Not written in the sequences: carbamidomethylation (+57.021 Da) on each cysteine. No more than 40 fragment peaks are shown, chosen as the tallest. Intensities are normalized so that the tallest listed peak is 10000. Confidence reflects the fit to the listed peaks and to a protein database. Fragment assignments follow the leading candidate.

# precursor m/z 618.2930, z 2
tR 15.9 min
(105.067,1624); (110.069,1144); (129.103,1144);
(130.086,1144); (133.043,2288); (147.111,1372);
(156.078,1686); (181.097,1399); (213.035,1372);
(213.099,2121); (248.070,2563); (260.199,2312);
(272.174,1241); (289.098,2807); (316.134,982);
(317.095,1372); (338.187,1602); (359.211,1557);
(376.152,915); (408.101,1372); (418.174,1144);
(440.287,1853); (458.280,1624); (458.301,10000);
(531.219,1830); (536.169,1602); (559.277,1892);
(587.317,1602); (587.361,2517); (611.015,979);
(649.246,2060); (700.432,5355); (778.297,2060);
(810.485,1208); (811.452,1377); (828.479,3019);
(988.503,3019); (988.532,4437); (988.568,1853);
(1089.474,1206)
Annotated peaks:
147.111	y1+
260.199	y2+
458.301	y4+
700.432	y6+
828.479	y7+
988.503	y8+
248.070	b2+
408.101	b3+
536.169	b4+
649.246	b5+
778.297	b6+
1089.474	b9+
129.103	y1-H2O+
130.086	y1-NH3+
440.287	y4-H2O+
810.485	y7-H2O+
811.452	y7-NH3+
289.098	int(CQ)
133.043	immonium C(cam)
Proposed sequence: SCCQLEPTLK
Certainty: very strong, 99%
Chemical formula: C50H86N14O18S2
Calculated mass: 1234.5686 Da
Intensity explained: 58%
Cleavages seen: 7 of 9
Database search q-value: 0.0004
Protein: D-amino-acid oxidase (Dao, O35078)
Location: 261-270
Order not fixed by the main ion series: S1-C2, P7-T8

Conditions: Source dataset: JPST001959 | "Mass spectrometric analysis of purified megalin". organism=Rattus rattus. Sample conditions: extract: purified megalin with co-purified proteins. The proteins had been digested by trypsin. Mass spectrometer used: TripleTOF 5600.